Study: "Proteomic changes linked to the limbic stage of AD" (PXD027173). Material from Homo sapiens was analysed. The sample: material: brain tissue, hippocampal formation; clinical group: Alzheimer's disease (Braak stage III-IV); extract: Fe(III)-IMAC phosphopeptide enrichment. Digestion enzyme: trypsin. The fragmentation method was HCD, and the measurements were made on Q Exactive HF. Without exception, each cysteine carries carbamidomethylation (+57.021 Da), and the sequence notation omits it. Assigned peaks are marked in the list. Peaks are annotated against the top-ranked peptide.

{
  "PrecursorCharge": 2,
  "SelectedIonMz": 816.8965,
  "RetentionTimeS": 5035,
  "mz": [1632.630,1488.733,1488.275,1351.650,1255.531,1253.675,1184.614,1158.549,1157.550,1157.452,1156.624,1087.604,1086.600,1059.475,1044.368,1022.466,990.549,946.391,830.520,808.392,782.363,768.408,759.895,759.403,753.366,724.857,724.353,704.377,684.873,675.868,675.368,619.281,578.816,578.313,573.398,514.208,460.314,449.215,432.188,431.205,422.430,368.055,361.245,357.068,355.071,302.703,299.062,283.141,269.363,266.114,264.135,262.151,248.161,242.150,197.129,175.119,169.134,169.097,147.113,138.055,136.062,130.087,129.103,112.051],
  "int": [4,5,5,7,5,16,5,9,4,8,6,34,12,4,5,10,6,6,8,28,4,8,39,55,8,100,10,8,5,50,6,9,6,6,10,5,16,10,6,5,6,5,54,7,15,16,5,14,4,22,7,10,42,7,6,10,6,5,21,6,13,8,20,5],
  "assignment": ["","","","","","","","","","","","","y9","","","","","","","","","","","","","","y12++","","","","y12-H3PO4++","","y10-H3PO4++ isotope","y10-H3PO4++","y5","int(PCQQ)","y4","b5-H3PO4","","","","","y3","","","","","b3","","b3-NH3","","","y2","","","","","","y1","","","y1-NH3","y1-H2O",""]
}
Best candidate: QGPPS(+79.97)PCQQLVLTK (99%)
Modified residues: phosphorylation on S5
Chemical formula: C67H114N19O24PS
Monoisotopic mass: 1631.7742 Da
Mass error: +2.6 ppm
Explained intensity: 30%
Cleavages seen: 8 of 13
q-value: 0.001
Protein: Rho GTPase-activating protein 39 (ARHGAP39, Q9C0H5)